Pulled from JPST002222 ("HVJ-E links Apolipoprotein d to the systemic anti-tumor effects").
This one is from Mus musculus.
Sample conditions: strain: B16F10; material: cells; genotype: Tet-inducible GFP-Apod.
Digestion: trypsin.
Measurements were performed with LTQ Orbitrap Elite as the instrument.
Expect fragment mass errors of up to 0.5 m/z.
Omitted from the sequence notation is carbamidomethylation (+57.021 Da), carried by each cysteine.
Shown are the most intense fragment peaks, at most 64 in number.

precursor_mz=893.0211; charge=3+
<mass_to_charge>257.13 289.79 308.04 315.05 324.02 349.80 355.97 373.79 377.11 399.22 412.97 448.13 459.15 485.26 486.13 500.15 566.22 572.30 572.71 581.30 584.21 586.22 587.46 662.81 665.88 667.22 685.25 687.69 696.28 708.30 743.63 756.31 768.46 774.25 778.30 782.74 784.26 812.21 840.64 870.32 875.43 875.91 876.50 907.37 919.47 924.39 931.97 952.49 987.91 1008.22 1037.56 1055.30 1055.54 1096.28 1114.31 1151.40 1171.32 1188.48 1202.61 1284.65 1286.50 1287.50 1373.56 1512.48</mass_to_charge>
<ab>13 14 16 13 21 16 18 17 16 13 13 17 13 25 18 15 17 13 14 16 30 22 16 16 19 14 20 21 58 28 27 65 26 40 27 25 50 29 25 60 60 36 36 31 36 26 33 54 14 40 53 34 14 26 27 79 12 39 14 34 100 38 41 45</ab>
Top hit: GSGAGEDEAGGPEGDPEEEEDSQAETK (fairly high)
Modifications: none
Chemical formula: C104H157N29O54
Calculated monoisotopic mass: 2676.0431 Da
Precursor error: -0.6 ppm
Share of listed intensity explained: 45%
Backbone bonds with an ion: 12 of 26
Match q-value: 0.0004
Source protein: Transforming acidic coiled-coil-containing protein 1 (Tacc1, Q6Y685)
Residues: 24-50
Protein's organism: Mus musculus
Neutral mass: 2676.041 Da
Order taken from the database: G1-E6, D7-E8, G10-E13, P16-E17, S22-Q23, E25-K27
Peak identities:
  377.11 y3
  448.13 y4
  459.15 b6
  586.22 b14^2
  685.25 b8-H2O
  696.28 y12^2
  756.31 b9-H2O or b17^2
  774.25 b9
  778.30 y7
  782.74 y14^2
  812.21 b18-H2O^2
  870.32 b11-H2O
  907.37 y8
  952.49 y18^2
  987.91 y19^2
  1008.22 b21^2
  1114.31 b13
  1151.40 b24^2
  1171.32 b14
  1286.50 b15
  1287.50 b15 M+1
  1512.48 b17